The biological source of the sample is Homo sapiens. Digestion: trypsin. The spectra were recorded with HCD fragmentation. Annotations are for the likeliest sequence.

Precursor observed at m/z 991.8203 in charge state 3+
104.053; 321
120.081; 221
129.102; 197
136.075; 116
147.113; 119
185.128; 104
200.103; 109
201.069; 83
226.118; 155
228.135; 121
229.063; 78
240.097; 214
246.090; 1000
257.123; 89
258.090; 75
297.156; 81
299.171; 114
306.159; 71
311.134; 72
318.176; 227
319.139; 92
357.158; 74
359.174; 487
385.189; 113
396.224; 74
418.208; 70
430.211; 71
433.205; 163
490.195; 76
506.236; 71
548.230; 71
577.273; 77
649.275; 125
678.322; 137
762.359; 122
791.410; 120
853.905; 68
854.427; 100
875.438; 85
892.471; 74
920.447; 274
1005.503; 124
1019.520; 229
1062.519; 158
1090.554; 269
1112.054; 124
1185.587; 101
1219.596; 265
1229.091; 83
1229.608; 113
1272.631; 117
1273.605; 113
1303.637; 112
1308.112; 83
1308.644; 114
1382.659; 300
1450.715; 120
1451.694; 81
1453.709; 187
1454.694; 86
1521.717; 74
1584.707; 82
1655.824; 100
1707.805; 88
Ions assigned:
104.053	imm M
120.081	imm F
129.102	y1-H2O
147.113	y1
185.128	LA internal
228.135	NL internal
229.063	b2-NH3
246.090	b2
257.123	NAA internal
299.171	NLA internal
318.176	y3
319.139	NGF internal
359.174	b3
418.208	FVNG internal
430.211	b4
433.205	y4
548.230	y5
649.275	y6
762.359	y7
875.438	y8
1005.503	y19(2+)
1062.519	y20(2+)
1112.054	y21(2+)
1185.587	y22(2+)
1229.608	y11-NH3
1303.637	y12
1450.715	y13
Peptide call: MNLASSFVNGFVNAAFGQDKLLTDDGNK (99%)
Mods: none; Molecular formula: C130H201N35O43S; Theoretical neutral mass: 2972.4338 Da; Error: +1.8 ppm; Intensity explained: 51%; Protein match: 26S proteasome non-ATPase regulatory subunit 2 (PSMD2, Q13200); Species: Homo sapiens; Measured neutral mass: 2972.439 Da; Order taken from the database: M1-N2, G10-A15, G17-K20, G26-N27